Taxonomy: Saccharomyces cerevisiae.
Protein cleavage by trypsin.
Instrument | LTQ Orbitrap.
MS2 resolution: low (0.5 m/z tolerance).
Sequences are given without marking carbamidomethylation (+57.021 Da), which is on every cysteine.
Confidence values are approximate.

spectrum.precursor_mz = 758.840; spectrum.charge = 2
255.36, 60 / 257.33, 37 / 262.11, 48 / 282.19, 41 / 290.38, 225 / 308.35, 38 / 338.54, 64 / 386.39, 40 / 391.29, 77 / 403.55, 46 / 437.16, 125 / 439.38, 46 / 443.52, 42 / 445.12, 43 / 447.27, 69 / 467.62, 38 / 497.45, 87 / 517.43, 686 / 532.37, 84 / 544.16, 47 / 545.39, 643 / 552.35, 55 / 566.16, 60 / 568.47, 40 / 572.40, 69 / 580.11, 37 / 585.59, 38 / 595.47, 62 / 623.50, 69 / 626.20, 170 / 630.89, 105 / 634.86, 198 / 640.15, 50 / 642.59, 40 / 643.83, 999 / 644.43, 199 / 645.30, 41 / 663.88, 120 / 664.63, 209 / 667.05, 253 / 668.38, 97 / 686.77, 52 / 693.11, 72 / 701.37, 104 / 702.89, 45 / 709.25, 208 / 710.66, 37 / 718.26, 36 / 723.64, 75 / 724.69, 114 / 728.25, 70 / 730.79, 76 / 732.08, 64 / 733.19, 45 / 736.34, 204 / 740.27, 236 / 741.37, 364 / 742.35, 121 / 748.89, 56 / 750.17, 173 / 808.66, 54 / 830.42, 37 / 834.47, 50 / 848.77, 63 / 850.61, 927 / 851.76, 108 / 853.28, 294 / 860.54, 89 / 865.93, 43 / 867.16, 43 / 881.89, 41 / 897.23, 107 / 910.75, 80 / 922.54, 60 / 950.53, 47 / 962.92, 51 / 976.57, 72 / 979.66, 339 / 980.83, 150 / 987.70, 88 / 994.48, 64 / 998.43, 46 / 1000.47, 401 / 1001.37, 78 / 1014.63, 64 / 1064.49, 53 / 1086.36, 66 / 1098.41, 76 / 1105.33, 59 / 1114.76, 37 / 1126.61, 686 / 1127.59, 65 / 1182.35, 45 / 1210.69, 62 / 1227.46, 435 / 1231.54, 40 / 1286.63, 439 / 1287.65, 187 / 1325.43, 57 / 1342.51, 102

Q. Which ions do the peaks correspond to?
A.
ion	m/z
y2 +DR	290.38
y4 +NI	517.43
y5 +F	664.63
y6 +W	850.61
y7 +E	979.66
y8 +F	1126.61
y9 +C	1286.63
y9++	643.83
y10++ +M	709.25
b3 +VMC	391.29
b6 +FEW	853.28
b7 +F	1000.47
b9 +NI	1227.46
b10 +D	1342.51
y9-H2O++	634.86
b9-NH3	1210.69
p-H2O++	750.17
y6 13C	851.76
y7 13C	980.83
b7 13C	1001.37
y8 13C	1127.59
y9 13C	1287.65

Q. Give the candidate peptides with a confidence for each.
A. VMCFEWFNIDR - 99%

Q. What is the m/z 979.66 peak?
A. m/z 979.66 is assigned as y7, that is, the last 7 residues (EWFNIDR), charge 1+.

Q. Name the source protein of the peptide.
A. Ribosomal RNA-processing protein 1 (RRP1, P35178), residues 105 to 115.

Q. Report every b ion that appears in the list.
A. b3, b6, b7, b9 and b10.

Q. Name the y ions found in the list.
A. y2, y4, y5, y6, y7, y8, y9 and y10.